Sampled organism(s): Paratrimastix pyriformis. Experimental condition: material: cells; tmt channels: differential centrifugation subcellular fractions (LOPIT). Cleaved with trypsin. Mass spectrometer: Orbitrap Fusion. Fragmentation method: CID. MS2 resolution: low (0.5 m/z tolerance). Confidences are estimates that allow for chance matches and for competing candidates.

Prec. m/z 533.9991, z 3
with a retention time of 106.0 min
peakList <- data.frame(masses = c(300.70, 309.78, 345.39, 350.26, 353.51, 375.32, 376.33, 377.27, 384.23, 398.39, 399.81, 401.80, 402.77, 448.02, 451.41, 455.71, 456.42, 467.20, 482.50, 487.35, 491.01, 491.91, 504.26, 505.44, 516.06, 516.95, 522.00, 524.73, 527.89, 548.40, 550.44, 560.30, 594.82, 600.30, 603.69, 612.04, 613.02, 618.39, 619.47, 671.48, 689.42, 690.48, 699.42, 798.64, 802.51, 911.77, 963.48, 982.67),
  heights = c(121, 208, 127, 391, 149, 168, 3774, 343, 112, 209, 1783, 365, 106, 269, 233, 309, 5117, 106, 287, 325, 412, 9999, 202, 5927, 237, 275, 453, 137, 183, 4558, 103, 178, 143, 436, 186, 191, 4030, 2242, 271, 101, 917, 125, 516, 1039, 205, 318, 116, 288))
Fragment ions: 376.33 is y1; 505.44 is y2; 618.39 is y3; 309.78 is y3++; 689.42 is y4; 802.51 is y5; 401.80 is y5++; 451.41 is y6++; 600.30 is b4; 699.42 is b5; 350.26 is b5++; 798.64 is b6; 399.81 is b6++; 911.77 is b7; 456.42 is b7++; 982.67 is b8; 491.91 is b8++; 548.40 is b9++; 613.02 is b10++; 487.35 is y2-H2O; 398.39 is b2-NH3; 377.27 is y1 13C; 619.47 is y3 13C; 690.48 is y4 13C
Proposed sequence: [+229.1629]-GQNAVVLALEK[+229.1629] (almost certain)
Precursor mass error: -0.4 ppm
Intensity explained: 90%
Bond coverage: 7 of 10
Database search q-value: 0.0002
Protein match: Proteasome subunit alpha type (PAPYR_8417, A0ABQ8UFB7)
Protein positions: 38-48
Taxon: Paratrimastix pyriformis
Residues whose order the peaks leave open: G1-A4